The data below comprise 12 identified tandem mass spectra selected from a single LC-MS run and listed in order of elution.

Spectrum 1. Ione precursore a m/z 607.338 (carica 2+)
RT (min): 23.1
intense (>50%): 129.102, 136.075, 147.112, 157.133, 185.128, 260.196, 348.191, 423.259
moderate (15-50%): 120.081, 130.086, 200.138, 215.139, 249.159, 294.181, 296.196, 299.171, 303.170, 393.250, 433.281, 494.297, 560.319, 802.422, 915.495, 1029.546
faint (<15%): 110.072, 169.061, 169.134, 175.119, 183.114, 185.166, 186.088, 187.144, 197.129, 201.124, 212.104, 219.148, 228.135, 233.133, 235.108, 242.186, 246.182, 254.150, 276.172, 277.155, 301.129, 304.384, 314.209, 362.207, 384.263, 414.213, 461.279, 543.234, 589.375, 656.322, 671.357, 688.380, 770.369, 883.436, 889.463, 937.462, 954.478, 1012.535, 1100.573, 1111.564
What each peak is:
110.072	immonium H
129.102	y1-18
130.086	y1-17
136.075	immonium Y
147.112	y1
157.133	a2
185.128	b2
186.088	int. AN
200.138	int. NL-28
228.135	int. NL
242.186	y2-18
249.159	int. YI-28
260.196	y2
277.155	int. YI
299.171	b3
301.129	int. HY
414.213	int. HYI
423.259	y3
543.234	int. NQHY
560.319	y4
671.357	y5-17
688.380	y5
802.422	y6
915.495	y7
954.478	b8
1029.546	y8
1100.573	y9
Peptide candidates:
1. LANLNQHYIK | high
Mods: none
Molecular formula: C55H88N16O15
Bonds covered: 9 of 9

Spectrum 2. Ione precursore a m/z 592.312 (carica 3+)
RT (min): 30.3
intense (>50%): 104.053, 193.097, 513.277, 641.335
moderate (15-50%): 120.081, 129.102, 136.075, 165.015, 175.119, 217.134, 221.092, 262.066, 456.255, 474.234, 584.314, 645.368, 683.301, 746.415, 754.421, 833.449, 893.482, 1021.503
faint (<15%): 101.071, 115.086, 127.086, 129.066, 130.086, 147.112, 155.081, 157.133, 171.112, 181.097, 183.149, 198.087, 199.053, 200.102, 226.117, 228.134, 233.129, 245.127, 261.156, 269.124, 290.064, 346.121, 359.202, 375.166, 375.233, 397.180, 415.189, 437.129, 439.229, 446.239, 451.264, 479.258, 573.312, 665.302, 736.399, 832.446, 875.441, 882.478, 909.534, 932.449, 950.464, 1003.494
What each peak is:
101.071	a2
127.086	int. GP-28
129.066	b2
155.081	int. GP
171.112	int. IG
175.119	y1
198.087	b3-18
200.102	int. AGA
226.117	int. AGP
245.127	y2-17
269.124	b4-18
359.202	y3
397.180	b6-18
415.189	b6
439.229	y4-17
456.255	y4
479.258	int. PGGPIG
513.277	y5
584.314	y6
641.335	y7
665.302	b10-18
754.421	y8
875.441	b12-18
882.478	y10
932.449	b13-18
950.464	b13
1003.494	b14-18
1021.503	b14
Peptide candidates:
1. AGSAGAGPGGPIGAIGAGPPSR | high
Mods: none
Molecular formula: C75H123N25O25
Bonds covered: 11 of 21

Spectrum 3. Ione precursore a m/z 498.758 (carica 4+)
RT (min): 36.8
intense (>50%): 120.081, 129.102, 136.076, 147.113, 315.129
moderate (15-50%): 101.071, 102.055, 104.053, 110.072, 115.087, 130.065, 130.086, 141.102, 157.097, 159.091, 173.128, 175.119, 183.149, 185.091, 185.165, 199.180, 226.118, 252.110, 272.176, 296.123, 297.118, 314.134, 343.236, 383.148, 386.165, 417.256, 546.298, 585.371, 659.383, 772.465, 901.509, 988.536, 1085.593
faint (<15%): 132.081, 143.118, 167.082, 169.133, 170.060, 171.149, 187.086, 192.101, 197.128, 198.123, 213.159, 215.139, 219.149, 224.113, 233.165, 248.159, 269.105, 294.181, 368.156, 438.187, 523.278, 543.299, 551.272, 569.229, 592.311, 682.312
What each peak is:
101.071	immonium Q
102.055	immonium E
104.053	immonium M
110.072	immonium H
159.091	immonium W
175.119	y1
272.176	a2
296.123	int. PSE-18
314.134	int. PSE
383.148	int. NHM
417.256	y3
438.187	int. WNH
523.278	a4
543.299	y9^2
546.298	y4
551.272	b4
569.229	int. WNHM
659.383	y5
682.312	b5
772.465	y6
901.509	y7
988.536	y8
1085.593	y9
Peptide candidates:
1. LWNHMPQPSELLENKR | high
Mods: none
Molecular formula: C88H138N26O25S
Bonds covered: 10 of 15

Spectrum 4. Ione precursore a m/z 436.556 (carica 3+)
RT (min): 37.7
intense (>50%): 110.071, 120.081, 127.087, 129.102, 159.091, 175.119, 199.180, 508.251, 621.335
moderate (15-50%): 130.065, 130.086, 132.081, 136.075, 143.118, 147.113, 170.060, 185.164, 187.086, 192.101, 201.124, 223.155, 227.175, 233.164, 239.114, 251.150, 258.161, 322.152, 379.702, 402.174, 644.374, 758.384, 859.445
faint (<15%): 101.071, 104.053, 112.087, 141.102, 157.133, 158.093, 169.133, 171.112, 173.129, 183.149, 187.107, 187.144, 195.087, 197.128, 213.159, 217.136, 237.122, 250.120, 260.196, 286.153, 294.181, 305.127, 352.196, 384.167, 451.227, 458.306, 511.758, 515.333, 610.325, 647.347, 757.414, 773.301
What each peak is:
110.071	immonium H
112.087	immonium R-17
120.081	immonium F
136.075	immonium Y
143.118	int. LG-28
158.093	y1-17
159.091	immonium W
171.112	int. LG
175.119	y1
223.155	int. HL-28
239.114	int. TH
251.150	int. HL
258.161	a2
286.153	b2
352.196	int. THL
379.702	y6^2
384.167	int. YTH-18
402.174	int. YTH
451.227	y3
508.251	y4
511.758	y8^2
621.335	y5
758.384	y6
859.445	y7
Peptide candidates:
1. VWYTHLGFER | high
Mods: none
Molecular formula: C63H86N16O15
Bonds covered: 7 of 9

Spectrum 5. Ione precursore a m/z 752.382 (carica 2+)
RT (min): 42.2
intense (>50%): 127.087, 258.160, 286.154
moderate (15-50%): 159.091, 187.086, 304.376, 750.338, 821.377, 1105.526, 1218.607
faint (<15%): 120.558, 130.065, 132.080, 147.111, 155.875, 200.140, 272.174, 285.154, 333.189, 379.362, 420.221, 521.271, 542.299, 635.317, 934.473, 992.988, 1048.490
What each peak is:
147.111	y1
159.091	immonium W
258.160	a2
285.154	int. IGN
286.154	b2
333.189	y2
420.221	y3
521.271	y4
635.317	y5
750.338	y6
821.377	y7
934.473	y8
1048.490	y9
1105.526	y10
1218.607	y11
Peptide candidates:
1. VWIGNLADNTSWK | high
Mods: none
Molecular formula: C69H102N18O20
Bonds covered: 11 of 12

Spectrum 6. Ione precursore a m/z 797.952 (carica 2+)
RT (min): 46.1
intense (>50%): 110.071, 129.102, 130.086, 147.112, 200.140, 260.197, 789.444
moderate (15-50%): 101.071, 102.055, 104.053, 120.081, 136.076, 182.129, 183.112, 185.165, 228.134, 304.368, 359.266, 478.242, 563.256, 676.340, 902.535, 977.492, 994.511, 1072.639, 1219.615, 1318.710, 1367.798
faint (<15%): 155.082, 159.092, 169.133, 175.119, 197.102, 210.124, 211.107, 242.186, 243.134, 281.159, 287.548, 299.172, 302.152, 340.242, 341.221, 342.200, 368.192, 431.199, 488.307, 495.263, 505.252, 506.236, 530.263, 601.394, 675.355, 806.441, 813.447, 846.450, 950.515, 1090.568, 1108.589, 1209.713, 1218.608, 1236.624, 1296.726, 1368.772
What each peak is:
101.071	a1
102.055	immonium E
104.053	immonium M
110.071	immonium H
129.102	y1-18
130.086	y1-17
147.112	y1
200.140	a2
210.124	b2-18
211.107	b2-17
228.134	b2
242.186	y2-18
243.134	int. LE
260.197	y2
281.159	b3-18
299.172	b3
302.152	int. IGM
342.200	int. LEV
359.266	y3
368.192	b4-18
488.307	y4
505.252	b5-18
506.236	b5-17
563.256	b6-17
601.394	y5
675.355	b7-18
676.340	b7-17
789.444	y7
806.441	b8
846.450	b9-17
902.535	y8
977.492	b10-17
994.511	b10
1072.639	y10
1090.568	b11-17
1209.713	y11
1218.608	b12-18
1219.615	b12-17
1236.624	b12
1296.726	y12
1367.798	y13
Peptide candidates:
1. QVASHGIIGMLEVIK | high
Mods: none
Molecular formula: C71H123N19O20S
Bonds covered: 11 of 14

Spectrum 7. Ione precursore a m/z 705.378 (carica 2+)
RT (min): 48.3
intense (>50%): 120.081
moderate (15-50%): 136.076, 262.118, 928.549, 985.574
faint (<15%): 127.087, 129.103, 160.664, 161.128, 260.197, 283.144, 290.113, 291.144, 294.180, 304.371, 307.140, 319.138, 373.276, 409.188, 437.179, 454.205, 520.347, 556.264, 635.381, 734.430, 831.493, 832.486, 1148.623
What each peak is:
120.081	immonium F
129.103	y1-18
136.076	immonium Y
260.197	y2
262.118	b3
294.180	int. PPV
373.276	y3
520.347	y4
635.381	y5
831.493	y7
928.549	y8
985.574	y9
1148.623	y10
Peptide candidates:
1. GGFYGPPVDFIIK | high
Mods: none
Molecular formula: C70H100N14O17
Bonds covered: 8 of 12

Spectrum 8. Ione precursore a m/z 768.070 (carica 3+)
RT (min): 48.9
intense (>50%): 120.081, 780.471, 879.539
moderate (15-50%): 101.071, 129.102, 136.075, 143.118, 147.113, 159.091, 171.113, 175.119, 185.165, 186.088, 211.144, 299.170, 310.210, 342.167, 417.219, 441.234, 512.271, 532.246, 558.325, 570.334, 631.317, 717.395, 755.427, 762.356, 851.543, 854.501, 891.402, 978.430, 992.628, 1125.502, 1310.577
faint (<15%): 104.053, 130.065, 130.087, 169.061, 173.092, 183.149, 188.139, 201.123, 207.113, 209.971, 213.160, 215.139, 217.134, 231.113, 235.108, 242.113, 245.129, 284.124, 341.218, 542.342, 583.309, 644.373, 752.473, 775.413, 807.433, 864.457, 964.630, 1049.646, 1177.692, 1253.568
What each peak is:
101.071	immonium Q
104.053	immonium M
120.081	b2-17^2
143.118	int. IG-28
171.113	int. IG
175.119	y1
183.149	int. PL-28
185.165	int. LV-28
186.088	int. GQ
207.113	int. FS-28
211.144	int. PL
213.160	int. LV
235.108	int. FS
299.170	int. IGQ
310.210	int. VPL
417.219	y3
532.246	y4
542.342	a5
570.334	b5
631.317	y5
752.473	a7
762.356	y6
780.471	b7
851.543	a8
879.539	b8
891.402	y7
964.630	a9
978.430	y8
992.628	b9
1049.646	b10
1125.502	y9
1177.692	b11
1253.568	y10
1310.577	y11
Peptide candidates:
1. RVQSVPLVIGQFSEMVDQNR | high
Mods: none
Molecular formula: C99H164N30O31S
Bonds covered: 13 of 19

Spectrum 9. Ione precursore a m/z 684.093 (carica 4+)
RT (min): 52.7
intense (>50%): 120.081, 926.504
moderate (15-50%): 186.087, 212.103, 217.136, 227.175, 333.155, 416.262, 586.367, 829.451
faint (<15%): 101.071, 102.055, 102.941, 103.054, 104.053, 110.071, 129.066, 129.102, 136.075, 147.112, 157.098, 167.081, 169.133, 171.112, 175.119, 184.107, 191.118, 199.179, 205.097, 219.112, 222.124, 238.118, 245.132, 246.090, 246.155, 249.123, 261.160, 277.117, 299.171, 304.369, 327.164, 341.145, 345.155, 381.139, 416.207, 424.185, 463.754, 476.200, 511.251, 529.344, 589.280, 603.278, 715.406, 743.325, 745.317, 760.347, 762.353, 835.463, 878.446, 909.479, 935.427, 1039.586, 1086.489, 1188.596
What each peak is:
101.071	immonium Q
102.055	immonium E
104.053	immonium M
120.081	immonium F
129.102	int. VG-28
157.098	int. VG
171.112	int. GI
175.119	y1
184.107	int. NP-28
186.087	int. GQ
191.118	int. AF-28
205.097	int. FG
212.103	int. NP
217.136	a2
219.112	int. AF
245.132	b2
246.090	int. MN
246.155	y2
249.123	int. FE-28
277.117	int. FE
299.171	int. GQI
327.164	int. PSAA
333.155	int. FGQ
341.145	int. PNE
345.155	int. MNV
416.262	y4
424.185	int. FEF
463.754	y9^2
476.200	int. MMNV
511.251	int. PNEGI
529.344	y5
586.367	y6
589.280	b5
603.278	int. PSAAFE
715.406	y7
743.325	b7-17
760.347	b7
829.451	y8
909.479	y9-17
926.504	y9
1039.586	y10
Peptide candidates:
1. IMMNVGNPSAAFEFGQIPNEGIGLAR | high
Mods: none
Molecular formula: C120H189N33O36S2
Bonds covered: 12 of 25

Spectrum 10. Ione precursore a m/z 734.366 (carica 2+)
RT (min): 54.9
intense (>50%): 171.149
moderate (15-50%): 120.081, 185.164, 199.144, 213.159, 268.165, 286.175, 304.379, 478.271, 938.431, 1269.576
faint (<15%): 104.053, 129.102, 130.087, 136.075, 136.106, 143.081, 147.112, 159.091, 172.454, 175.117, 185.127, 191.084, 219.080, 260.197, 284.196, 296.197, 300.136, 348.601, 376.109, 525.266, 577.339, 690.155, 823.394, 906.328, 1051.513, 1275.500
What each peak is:
104.053	immonium M
129.102	y1-18
130.087	y1-17
147.112	y1
171.149	a2
191.084	int. AM[Oxidation]-28
199.144	b2
219.080	int. AM[Oxidation]
260.197	y2
478.271	y4
577.339	y5
823.394	y7
938.431	y8
1051.513	y9
1269.576	y11
Peptide candidates:
1. VVAM[Oxidation]IDDMVAM[Oxidation]LK | high
Mods: oxidation on M4 and oxidation on M11
Molecular formula: C62H110N14O20S3
Bonds covered: 8 of 12

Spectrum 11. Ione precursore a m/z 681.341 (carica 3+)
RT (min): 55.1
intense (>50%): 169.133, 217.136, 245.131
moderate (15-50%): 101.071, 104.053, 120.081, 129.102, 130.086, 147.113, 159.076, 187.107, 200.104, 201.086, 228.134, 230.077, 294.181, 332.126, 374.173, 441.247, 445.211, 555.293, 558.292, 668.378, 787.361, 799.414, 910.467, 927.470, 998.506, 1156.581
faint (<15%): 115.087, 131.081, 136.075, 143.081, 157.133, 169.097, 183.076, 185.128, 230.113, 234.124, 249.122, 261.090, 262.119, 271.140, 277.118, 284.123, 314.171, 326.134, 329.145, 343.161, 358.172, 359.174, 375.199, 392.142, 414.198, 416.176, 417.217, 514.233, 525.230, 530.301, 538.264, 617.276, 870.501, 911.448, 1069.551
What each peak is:
101.071	immonium Q
104.053	immonium M
115.087	int. AA-28
120.081	immonium F
129.102	y1-18
130.086	y1-17
131.081	int. SA-28
143.081	int. AA
147.113	y1
157.133	int. AI-28
159.076	int. SA
169.097	int. VS-18
183.076	int. EA-18
185.128	int. AI
187.107	int. VS
200.104	int. AQ
201.086	int. EA
217.136	a2
228.134	int. IN
230.077	int. ND
230.113	int. SAA
234.124	int. NF-28
245.131	b2
261.090	int. ME
262.119	int. NF
271.140	int. AAQ
294.181	y2
314.171	int. EAI
329.145	int. NDV
332.126	int. MEA
343.161	int. IND
358.172	int. SAAQ
359.174	int. MLN
374.173	b3
375.199	int. LNF
414.198	int. AIND
416.176	int. NDVS
417.217	a4
441.247	y3
445.211	b4
530.301	a5
538.264	y4-17
555.293	y4
558.292	b5
668.378	y5
787.361	b7
799.414	y6
927.470	y7
998.506	y8
1069.551	y9
1156.581	y10
Peptide candidates:
1. IMEAINDVSAAQMLNFFK | high
Mods: none
Molecular formula: C91H144N22O27S2
Bonds covered: 15 of 17

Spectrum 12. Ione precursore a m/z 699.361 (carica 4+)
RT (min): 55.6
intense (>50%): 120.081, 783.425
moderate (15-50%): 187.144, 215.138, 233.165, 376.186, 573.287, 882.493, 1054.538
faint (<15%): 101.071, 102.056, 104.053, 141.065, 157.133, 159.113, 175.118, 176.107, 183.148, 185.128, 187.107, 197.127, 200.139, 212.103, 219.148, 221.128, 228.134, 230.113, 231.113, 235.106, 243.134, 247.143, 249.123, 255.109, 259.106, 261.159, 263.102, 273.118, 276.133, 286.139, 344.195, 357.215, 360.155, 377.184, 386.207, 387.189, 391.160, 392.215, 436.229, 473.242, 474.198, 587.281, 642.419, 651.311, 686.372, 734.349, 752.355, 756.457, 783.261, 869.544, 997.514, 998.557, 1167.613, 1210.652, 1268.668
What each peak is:
101.071	immonium Q
102.056	immonium E
120.081	immonium F
175.118	y1
187.144	int. TI-28
197.127	int. VP
200.139	int. NL-28
212.103	int. QT-18
215.138	int. TI
221.128	int. FT-28
228.134	int. NL
230.113	int. QT
231.113	int. FT-18
233.165	a2
235.106	int. DF-28
243.134	int. LE
249.123	int. FT
255.109	int. GTN-18
261.159	b2
263.102	int. DF
273.118	int. GTN
276.133	int. FQ
286.139	int. IGD
376.186	b3
387.189	int. TIGD
391.160	int. DFQ
392.215	y6^2
436.229	y3
573.287	y4
651.311	b5
686.372	y5
734.349	b6-18
752.355	b6
783.425	y6
882.493	y7
997.514	y8
1054.538	y9
1167.613	y10
1268.668	y11
Peptide candidates:
1. FLDFQTIGTNLEFTIGDVPLHNFR | high
Mods: none
Molecular formula: C130H192N32O37
Bonds covered: 14 of 23

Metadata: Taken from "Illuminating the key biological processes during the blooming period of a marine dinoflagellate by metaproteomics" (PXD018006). The specimen is from Prorocentrum donghaiense. Metaproteomic comparison of field-collected cells of the bloom-forming marine dinoflagellate Prorocentrum donghaiense at non-bloom, mid-bloom and late-bloom stages, asking how high biomass growth is sustained under low CO2 and inorganic nutrients. The deposited runs appear to be high-pH fractions of peptide samples. Conditions of this sample: material: cells (field phytoplankton); setting: coastal sea, dinoflagellate bloom area; extract: tryptic peptides, high-pH reversed-phase fraction. Proteins were digested with trypsin. The mass spectrometer used was Q Exactive HF, with HCD as the fragmentation method.